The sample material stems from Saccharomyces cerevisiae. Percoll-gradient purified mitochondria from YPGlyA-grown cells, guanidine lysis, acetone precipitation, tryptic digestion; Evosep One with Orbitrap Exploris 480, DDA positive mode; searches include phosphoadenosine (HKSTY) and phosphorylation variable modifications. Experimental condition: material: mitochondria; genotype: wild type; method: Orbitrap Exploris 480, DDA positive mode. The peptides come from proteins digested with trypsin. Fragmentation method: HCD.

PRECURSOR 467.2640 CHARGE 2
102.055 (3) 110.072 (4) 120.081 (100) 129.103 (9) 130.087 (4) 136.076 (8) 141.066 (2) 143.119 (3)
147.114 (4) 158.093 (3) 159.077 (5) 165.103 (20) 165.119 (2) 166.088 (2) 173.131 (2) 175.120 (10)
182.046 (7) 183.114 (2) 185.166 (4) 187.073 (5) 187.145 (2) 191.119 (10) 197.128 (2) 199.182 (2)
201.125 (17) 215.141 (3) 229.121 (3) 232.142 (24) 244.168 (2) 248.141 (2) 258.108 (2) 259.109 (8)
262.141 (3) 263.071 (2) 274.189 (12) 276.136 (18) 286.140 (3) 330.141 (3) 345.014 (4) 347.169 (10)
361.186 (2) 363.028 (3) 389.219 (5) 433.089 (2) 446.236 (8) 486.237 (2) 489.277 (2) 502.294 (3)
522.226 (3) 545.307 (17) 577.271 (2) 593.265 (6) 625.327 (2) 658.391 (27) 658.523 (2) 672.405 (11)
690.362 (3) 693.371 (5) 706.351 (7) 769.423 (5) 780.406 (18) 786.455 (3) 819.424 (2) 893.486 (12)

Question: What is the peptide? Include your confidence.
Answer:
1) FQIVVN[Deamidated]GR: 0.99

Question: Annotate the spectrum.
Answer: 120.081 imm F | 158.093 y_1-NH3 | 175.120 y_1 | 232.142 y_2 | 248.141 a_2 | 259.109 b_2-NH3 | 276.136 b_2 | 330.141 y_3-NH3 | 347.169 y_3 | 389.219 b_3 | 446.236 y_4 | 545.307 y_5 | 658.391 y_6 | 769.423 y_7-NH3 | 786.455 y_7